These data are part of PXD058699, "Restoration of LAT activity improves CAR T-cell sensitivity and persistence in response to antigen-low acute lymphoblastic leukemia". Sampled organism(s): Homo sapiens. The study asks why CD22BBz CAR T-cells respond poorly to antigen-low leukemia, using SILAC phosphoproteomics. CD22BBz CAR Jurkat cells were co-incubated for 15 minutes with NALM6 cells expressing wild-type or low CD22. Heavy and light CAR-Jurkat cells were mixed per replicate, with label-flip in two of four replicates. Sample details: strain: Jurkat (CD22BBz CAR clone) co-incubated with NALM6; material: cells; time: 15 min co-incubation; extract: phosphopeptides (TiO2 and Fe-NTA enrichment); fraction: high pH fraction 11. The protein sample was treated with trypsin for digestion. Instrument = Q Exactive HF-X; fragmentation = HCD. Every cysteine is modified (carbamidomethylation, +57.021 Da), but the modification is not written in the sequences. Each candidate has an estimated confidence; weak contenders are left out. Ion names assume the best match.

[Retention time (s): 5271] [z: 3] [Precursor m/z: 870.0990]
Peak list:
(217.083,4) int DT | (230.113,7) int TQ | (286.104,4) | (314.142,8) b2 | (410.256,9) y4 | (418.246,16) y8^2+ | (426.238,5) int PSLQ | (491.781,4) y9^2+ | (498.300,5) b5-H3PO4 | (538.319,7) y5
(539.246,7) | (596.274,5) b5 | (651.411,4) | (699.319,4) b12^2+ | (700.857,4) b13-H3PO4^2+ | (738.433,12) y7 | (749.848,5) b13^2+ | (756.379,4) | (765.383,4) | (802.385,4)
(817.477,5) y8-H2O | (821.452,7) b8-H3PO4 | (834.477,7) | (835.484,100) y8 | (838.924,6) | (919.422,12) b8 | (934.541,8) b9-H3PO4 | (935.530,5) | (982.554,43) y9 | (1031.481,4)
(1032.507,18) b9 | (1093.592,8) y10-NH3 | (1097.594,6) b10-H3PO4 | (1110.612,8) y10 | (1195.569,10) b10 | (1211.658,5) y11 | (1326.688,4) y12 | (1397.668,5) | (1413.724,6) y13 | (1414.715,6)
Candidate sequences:
- K[Label:2H(4)]T[Phospho]PQGPPEIYSDTQFPSLQSTAK[Label:2H(4)]	0.99
Mods: a SILAC label on K1, phosphorylation on T2 and a SILAC label on K23
Theoretical neutral mass: 2607.2709 Da
Error: +1.6 ppm
Explained intensity: 85%
Cleavages seen: 13 of 22
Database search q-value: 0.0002
Protein match: Protein CDV3 homolog (CDV3, Q9UKY7)
Residues: 181-203
Measured neutral mass: 2607.275 Da